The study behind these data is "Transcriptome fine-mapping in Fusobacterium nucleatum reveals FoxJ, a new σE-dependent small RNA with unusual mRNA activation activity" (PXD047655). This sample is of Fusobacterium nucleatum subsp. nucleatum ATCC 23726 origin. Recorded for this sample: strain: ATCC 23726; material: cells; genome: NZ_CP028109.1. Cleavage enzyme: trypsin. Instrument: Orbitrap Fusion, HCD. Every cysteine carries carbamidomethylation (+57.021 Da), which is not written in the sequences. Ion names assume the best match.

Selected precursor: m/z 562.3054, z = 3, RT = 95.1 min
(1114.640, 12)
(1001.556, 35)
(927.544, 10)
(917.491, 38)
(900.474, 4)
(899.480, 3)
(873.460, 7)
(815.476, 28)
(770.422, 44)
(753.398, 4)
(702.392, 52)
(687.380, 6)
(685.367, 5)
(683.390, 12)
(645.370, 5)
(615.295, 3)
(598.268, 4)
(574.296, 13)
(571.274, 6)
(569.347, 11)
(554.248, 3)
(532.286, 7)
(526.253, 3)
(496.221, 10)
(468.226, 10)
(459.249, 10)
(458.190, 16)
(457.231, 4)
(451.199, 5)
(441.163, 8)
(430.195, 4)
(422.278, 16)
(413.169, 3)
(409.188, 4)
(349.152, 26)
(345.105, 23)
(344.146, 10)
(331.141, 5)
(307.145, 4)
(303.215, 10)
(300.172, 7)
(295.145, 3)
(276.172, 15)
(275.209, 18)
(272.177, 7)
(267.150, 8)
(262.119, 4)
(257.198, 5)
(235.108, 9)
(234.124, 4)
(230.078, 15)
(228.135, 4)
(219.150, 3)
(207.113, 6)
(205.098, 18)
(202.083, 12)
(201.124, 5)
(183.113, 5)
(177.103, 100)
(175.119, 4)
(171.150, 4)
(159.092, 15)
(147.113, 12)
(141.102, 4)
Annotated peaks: 147.113 y1; 303.215 y2; 532.286 y4; 645.370 y5; 702.392 y6; 815.476 y7; 1001.556 y8; 1114.640 y9; 228.135 b2; 458.190 b4; 571.274 b5; 685.367 y6-NH3; 441.163 b4-NH3; 554.248 b5-NH3; 430.195 a4; 344.146 internal DDI; 345.105 internal NDD; 457.231 internal DDII; 159.092 immonium W
Best hit: INDDIIWIGINDRK
Match confidence: 0.99
Elemental formula: C75H121N21O23
Explained intensity: 34%
Bonds covered: 10 of 13
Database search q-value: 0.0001
Source protein: Metallo-beta-lactamase domain protein (fprA, D5RFV7)
Position in protein: 7-20
Species: Fusobacterium nucleatum
Order not shown by the fragments: I1-N2, N11-D12
Looks chimeric with: GFFSNFFKK (2+), giving 205.098 b2; 275.209 y2; 422.278 y3; 569.347 y4; 683.390 y5; 770.422 y6; 917.491 y7